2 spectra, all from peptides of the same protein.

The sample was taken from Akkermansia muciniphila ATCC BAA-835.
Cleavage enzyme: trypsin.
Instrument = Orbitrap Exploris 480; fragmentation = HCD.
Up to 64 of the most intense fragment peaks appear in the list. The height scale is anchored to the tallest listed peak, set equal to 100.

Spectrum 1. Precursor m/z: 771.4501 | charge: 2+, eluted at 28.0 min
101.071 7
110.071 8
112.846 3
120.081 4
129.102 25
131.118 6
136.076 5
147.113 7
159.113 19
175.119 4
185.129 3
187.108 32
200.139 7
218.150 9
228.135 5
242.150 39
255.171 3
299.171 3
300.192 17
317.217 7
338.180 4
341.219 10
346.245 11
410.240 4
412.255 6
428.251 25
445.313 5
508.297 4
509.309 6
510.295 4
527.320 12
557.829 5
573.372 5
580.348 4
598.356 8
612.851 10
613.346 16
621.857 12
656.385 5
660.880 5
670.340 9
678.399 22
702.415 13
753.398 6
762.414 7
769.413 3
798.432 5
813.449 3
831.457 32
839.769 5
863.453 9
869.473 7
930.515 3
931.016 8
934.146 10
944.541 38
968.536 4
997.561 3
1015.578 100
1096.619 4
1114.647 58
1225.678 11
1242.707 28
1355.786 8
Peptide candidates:
1. SVIQVAIEEQVKAK (firm, 99%)
Peaks accounted for:
ion	m/z
Q immonium	101.071
y1-H2O	129.102
y1	147.113
a2	159.113
internal-AI	185.129
b2	187.108
y2-H2O	200.139
y2	218.150
internal-QV	228.135
internal-IQ	242.150
internal-QVA	299.171
b3	300.192
internal-VIQ	341.219
y3	346.245
b4-H2O	410.240
internal-IQVA	412.255
b4	428.251
y4	445.313
y9++	508.297
b5-H2O	509.309
b5-NH3	510.295
b5	527.320
y10++	557.829
y5	573.372
b6-H2O	580.348
b6	598.356
y11-H2O++	612.851
y11-NH3++	613.346
y11++	621.857
y12++	678.399
y6	702.415
y7-H2O	813.449
y7	831.457
y8	944.541
y9-H2O	997.561
y9	1015.578
y10	1114.647
y11-NH3	1225.678
y11	1242.707
y12	1355.786

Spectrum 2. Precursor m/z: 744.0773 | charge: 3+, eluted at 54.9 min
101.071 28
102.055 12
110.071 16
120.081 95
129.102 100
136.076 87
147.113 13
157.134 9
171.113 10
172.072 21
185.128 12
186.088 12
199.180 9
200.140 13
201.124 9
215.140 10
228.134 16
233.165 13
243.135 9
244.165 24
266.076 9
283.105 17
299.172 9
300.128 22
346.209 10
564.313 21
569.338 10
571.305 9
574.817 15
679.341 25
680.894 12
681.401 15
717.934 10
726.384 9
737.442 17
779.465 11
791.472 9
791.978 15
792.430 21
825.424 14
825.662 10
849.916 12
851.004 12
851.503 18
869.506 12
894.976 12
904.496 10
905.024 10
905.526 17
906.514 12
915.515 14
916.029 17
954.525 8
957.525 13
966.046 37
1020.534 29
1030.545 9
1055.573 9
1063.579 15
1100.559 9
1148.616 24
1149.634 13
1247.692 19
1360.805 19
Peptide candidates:
1. NGQTENLIIVKDLLDAFAQK (firm, 99%)
Peaks accounted for:
ion	m/z
Q immonium	101.071
E immonium	102.055
F immonium	120.081
y1-H2O	129.102
y1	147.113
b2	172.072
internal-GQ	186.088
internal-NL-CO	200.140
internal-NL	228.134
b3-NH3	283.105
b3	300.128
y3	346.209
y5	564.313
y10++	574.817
y6	679.341
y12++	680.894
y12++ M+1	681.401
y13++	737.442
y7	792.430
y15++	851.004
y15++ M+1	851.503
y8	905.526
y16-H2O++	906.514
y16++	915.515
y17-NH3++	957.525
y17++	966.046
y9	1020.534
y10	1148.616
y11	1247.692
y12	1360.805

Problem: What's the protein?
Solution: Isoleucine--tRNA ligase (ileS, B2UM84).

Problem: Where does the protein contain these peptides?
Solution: NGQTENLIIVKDLLDAFAQK (261-280), SVIQVAIEEQVKAK (811-824).

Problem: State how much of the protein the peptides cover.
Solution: 4% coverage, from 34 of 909 residues.